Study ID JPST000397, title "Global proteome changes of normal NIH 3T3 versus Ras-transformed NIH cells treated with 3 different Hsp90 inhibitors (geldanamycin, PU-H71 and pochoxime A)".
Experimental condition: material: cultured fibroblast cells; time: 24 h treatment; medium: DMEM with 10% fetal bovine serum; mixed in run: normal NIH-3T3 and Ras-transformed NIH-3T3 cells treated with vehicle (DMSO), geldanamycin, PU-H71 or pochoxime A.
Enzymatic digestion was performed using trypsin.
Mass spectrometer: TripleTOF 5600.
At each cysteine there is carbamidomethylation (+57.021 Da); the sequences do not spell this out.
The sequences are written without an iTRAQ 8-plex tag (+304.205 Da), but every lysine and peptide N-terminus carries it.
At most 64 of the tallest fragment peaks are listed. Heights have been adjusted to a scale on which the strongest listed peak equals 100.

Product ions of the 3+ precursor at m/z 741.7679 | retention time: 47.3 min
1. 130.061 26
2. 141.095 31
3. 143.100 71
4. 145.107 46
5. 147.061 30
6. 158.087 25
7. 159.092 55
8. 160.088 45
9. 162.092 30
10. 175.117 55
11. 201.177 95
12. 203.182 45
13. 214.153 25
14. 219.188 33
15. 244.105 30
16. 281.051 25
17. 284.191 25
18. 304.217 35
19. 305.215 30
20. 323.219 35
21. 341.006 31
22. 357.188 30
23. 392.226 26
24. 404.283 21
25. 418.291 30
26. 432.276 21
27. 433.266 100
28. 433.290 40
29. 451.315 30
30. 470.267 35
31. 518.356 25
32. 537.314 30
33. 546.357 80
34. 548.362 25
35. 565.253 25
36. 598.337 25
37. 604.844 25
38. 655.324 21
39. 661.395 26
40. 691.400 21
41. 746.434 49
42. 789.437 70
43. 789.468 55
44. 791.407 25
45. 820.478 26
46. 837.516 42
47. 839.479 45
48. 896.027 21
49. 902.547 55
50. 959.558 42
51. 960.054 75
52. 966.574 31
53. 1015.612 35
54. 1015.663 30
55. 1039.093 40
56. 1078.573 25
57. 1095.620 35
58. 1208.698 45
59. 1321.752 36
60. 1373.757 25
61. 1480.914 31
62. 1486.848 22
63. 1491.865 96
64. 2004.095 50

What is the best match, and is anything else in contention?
{"QLWGLLIEETEKR": "99%"}

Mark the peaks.
* 433.266 = b1
* 1491.865 = y10
* 546.357 = b2
* 159.092 = W immonium
* 175.117 = y1
* 789.468 = b4
* 902.547 = b5
* 746.434 = y10 2+
* 839.479 = y11 2+
* 1208.698 = y7
* 837.516 = y4
* 1321.752 = y8
* 304.217 = y2 2+
* 1015.612 = b6
* 305.215 = cleaved tag
* 661.395 = y8 2+
* 820.478 = y4-NH3
* 518.356 = a2
* 604.844 = y7 2+
* 1078.573 = y6-NH3
* 896.027 = y12 2+

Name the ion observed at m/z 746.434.
The peak at m/z 746.434 is y10 2+: the last 10 residues (GLLIEETEKR), charge 2+.

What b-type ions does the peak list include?
b1, b2, b4, b5 and b6.